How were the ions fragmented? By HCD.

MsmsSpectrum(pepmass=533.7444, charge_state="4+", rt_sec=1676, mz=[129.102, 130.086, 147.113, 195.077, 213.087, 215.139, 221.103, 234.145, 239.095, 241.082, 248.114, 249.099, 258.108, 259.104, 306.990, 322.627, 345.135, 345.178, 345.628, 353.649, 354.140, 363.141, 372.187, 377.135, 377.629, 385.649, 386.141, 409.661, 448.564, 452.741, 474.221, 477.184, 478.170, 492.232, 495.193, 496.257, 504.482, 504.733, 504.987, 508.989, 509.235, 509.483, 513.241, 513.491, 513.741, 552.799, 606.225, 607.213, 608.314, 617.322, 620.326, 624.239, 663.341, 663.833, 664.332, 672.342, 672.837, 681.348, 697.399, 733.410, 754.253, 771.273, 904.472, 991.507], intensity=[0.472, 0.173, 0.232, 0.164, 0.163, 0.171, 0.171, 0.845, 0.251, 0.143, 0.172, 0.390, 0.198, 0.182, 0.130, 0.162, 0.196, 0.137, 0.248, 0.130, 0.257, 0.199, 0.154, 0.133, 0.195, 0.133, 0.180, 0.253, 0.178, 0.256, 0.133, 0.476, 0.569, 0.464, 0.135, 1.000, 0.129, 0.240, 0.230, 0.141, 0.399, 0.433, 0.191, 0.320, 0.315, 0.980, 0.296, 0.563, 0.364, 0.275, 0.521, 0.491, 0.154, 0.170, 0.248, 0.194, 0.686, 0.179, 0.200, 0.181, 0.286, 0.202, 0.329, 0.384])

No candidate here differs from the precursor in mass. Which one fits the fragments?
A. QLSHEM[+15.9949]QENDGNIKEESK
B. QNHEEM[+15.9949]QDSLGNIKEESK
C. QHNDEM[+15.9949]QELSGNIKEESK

Candidate C, QHNDEM[+15.9949]QELSGNIKEESK. Counting the matched b and y ions gives 8 for A, 8 for B and 16 for C.

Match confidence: 0.99
Peak annotations: 147.113 y1 +K, 234.145 y2 +S, 492.232 y4 +EE, 620.326 y5 +K, 733.410 y6 +I, 904.472 y8 +GN, 452.741 y8^2, 991.507 y9 +S, 496.257 y9^2, 552.799 y10^2 +L, 617.322 y11^2 +E, 681.348 y12^2 +Q, 495.193 b4, 624.239 b5 +E, 771.273 b6 +M[+15.9949], 386.141 b6^2, 129.102 y1-H2O, 130.086 y1-NH3, 345.178 y3-H2O, 474.221 y4-H2O, 608.314 y11-H2O^2, 672.342 y12-H2O^2, 672.837 y12-NH3^2, 248.114 b2-H2O, 249.099 b2-NH3, 363.141 b3-NH3, 477.184 b4-H2O, 478.170 b4-NH3, 239.095 b4-H2O^2, 606.225 b5-H2O, 607.213 b5-NH3, 754.253 b6-NH3, 377.135 b6-H2O^2, 377.629 b6-NH3^2, 258.108 int. QE, 259.104 int. SGN, 372.187 int. LSGN